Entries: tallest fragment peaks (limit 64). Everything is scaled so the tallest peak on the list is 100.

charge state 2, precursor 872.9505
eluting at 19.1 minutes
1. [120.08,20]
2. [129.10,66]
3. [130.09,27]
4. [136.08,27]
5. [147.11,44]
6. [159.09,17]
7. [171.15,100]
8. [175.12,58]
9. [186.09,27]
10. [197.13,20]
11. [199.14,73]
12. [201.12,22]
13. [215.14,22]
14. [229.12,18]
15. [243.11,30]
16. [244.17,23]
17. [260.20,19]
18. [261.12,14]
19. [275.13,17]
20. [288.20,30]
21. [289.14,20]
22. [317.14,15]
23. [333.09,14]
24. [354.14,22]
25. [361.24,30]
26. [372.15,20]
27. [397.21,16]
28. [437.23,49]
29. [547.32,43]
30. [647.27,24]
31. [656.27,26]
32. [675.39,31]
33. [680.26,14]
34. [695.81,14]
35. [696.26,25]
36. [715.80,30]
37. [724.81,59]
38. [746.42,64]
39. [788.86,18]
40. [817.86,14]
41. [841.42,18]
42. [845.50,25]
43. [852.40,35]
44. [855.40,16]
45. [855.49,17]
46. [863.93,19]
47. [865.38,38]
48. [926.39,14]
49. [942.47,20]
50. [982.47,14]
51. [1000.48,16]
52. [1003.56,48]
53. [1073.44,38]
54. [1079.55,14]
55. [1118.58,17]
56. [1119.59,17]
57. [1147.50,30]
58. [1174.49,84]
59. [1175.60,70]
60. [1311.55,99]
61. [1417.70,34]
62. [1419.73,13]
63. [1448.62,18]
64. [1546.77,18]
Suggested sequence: VVEGGQGDGTVAQWTLK (confidence 99%)
PTMs: none | Elemental formula: C76H121N21O26 | Error: +4.2 ppm | Intensity explained: 42% | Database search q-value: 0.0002 | Observed mass: 1743.886 Da
Assignments:
129.10 → y1-H2O
130.09 → y1-NH3
147.11 → y1
159.09 → imm W
171.15 → a2
199.14 → b2
243.11 → int. GGQ
260.20 → y2
361.24 → y3
372.15 → int. EGGQ
547.32 → y4
675.39 → y5
746.42 → y6
845.50 → y7
863.93 → precursor-H2O++
1003.56 → y9
1118.58 → y10
1119.59 → y10 13C
1175.60 → y11
1417.70 → y14
1546.77 → y15

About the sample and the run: The peptides result from digestion with trypsin. The peptide ions were fragmented by HCD; the mass spectrometer was Q Exactive HF.